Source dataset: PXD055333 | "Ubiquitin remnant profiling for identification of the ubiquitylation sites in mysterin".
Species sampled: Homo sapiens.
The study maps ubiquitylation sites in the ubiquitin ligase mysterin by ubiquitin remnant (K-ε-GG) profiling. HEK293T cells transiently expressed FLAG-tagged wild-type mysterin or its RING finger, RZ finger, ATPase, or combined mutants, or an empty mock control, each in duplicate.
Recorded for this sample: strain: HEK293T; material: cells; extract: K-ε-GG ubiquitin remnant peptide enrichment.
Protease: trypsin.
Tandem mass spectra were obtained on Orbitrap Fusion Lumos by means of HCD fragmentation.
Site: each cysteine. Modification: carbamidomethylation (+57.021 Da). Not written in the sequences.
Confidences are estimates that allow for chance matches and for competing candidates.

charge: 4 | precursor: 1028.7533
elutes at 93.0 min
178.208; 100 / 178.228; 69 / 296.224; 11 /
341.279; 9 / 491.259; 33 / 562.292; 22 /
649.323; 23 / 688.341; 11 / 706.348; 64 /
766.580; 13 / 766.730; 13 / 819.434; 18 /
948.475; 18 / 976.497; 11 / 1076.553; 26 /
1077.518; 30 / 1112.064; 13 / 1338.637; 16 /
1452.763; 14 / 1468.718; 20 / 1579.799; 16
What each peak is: y5 491.259 | y6 +A 562.292 | y7 +S 649.323 | y8 +G 706.348 | y9 +L 819.434 | y10 +E 948.475 | y11 +E 1077.518 | b11 1338.637 | b13 +LQ 1579.799 | b24^2 1468.718 | y8-H2O 688.341
Interpretation: IWNHPDVLYEALQK(+114.04)ESLANEQDLDVEELGSAGTSAR
Confidence in the match: 0.90
PTMs: a diglycine remnant of ubiquitin on K14
Chemical formula: C177H275N49O64
Calculated monoisotopic mass: 4110.9770 Da
Precursor error: +1.7 ppm
Matched intensity: 49%
Bond coverage: 10 of 35
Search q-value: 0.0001
From protein: Helicase ARIP4 (RAD54L2, Q9Y4B4)
Precursor neutral mass: 4110.984 Da